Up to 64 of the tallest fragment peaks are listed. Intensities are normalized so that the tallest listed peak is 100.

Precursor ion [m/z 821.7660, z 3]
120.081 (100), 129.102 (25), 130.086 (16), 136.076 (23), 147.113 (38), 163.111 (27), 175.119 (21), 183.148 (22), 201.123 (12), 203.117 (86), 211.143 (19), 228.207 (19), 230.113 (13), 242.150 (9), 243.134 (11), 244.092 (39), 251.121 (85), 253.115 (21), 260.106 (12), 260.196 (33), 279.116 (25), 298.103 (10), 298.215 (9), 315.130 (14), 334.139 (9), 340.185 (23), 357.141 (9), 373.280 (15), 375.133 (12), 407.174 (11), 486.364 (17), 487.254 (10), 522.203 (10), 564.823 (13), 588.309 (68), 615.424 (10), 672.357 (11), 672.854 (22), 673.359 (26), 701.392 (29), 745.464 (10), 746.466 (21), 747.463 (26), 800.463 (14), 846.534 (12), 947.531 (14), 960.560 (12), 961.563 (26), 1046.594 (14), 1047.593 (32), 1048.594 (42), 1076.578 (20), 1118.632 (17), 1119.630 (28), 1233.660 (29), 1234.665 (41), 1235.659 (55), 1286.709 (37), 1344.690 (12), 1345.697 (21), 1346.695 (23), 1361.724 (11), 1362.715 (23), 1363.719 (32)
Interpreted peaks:
mz,ion
175.12,y1
701.39,y6
800.46,y7
947.53,y8
1076.58,y9
1286.71,y11
230.11,b3
340.19,internal PIE
487.25,internal PIEF
120.08,Imm-F
Hits:
  SAAASLSSM(+15.99)ELIPIEFVLPTSQR [90%]
PTMs: oxidation on M9 | Elemental formula: C108H179N27O36S | Theoretical neutral mass: 2462.2727 Da | Error: +1.4 ppm | Share of listed intensity explained: 18% | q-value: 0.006 | Protein: Phosphatidylinositol 4,5-bisphosphate 3-kinase catalytic subunit gamma isoform (PIK3CG, P48736) | Position in protein: 27-49 | Taxon: Homo sapiens | Observed mass: 2462.276 Da | Residues the ladder does not order: S1-A3, A4-I12, P13-I14, L18-Q22

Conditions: Sample species: Homo sapiens. The study asks how acute myeloid leukemia cells become resistant to venetoclax and gilteritinib, with RAS pathway stimulation as the suspected cause. Kinome profiling by multiplexed kinase inhibitor bead enrichment compared MOLM-14 cells with wild type or G12C-mutant NRAS, either treatment-naive or venetoclax resistant. Sample conditions: strain: MOLM-14; material: cells; genotype: NRAS G12C; extract: multiplexed kinase inhibitor bead enrichment. Protease used: trypsin. Spectra from Q Exactive HF, fragmentation method HCD.